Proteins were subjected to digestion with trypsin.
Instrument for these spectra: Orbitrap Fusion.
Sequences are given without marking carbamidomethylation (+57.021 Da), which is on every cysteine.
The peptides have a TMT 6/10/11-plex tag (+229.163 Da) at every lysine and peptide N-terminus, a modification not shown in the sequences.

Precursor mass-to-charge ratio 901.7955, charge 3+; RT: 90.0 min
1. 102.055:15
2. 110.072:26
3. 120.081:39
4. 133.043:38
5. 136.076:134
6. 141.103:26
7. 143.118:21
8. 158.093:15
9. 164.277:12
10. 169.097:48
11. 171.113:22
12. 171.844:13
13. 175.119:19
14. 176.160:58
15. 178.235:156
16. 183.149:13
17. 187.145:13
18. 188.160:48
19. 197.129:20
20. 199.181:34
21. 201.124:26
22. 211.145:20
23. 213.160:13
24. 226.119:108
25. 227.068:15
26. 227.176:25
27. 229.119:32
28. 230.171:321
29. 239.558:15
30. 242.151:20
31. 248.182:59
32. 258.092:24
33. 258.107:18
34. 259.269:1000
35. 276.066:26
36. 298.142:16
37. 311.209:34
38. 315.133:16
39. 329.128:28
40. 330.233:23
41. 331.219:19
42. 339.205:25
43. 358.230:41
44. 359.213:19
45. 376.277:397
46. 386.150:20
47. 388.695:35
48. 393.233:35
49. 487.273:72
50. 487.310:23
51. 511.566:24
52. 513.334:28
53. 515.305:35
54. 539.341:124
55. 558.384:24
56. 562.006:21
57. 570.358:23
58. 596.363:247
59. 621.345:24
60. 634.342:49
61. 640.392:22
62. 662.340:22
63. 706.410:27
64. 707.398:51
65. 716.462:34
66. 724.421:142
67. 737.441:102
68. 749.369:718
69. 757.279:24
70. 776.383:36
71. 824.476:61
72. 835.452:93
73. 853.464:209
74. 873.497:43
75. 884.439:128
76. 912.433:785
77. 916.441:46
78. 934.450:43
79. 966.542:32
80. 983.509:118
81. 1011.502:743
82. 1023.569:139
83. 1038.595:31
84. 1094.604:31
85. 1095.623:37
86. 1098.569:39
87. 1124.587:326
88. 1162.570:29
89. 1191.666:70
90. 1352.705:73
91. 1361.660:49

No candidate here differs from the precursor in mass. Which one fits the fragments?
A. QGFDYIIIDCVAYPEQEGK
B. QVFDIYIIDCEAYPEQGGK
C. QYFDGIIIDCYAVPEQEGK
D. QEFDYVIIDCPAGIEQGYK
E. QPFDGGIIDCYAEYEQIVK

D, i.e. QEFDYVIIDCPAGIEQGYK. Matches (b and y ions) = 2 for A, 2 for B, 2 for C, 17 for D and 2 for E.

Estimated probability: 99%
Marked peaks: 102.055 [imm. E], 120.081 [imm. F], 133.043 [imm. C(cam)], 136.076 [imm. Y], 141.103 [internal-PA-CO], 143.118 [internal-GI-CO], 169.097 [internal-PA], 171.113 [internal-GI], 199.181 [internal-II-CO], 201.124 [internal-ID-CO], 213.160 [internal-VI], 226.119 [internal-PAG], 227.176 [internal-II], 229.119 [internal-ID], 230.171 [cleaved tag], 242.151 [internal-AGI], 258.092 [internal-CP], 258.107 [internal-EQ], 276.066 [internal-DC], 315.133 [internal-EQG], 329.128 [internal-CPA], 330.233 [a1], 339.205 [internal-PAGI], 358.230 [b1], 376.277 [y1], 386.150 [internal-CPAG], 487.273 [b2], 539.341 [y2], 596.363 [y3], 634.342 [b3], 706.410 [y4-H2O], 707.398 [y4-NH3], 724.421 [y4], 749.369 [b4], 835.452 [y5-H2O], 853.464 [y5], 884.439 [a5], 912.433 [b5], 966.542 [y6], 983.509 [a6], 1011.502 [b6], 1023.569 [y7], 1094.604 [y8], 1124.587 [b7], 1191.666 [y9], 1352.705 [b9]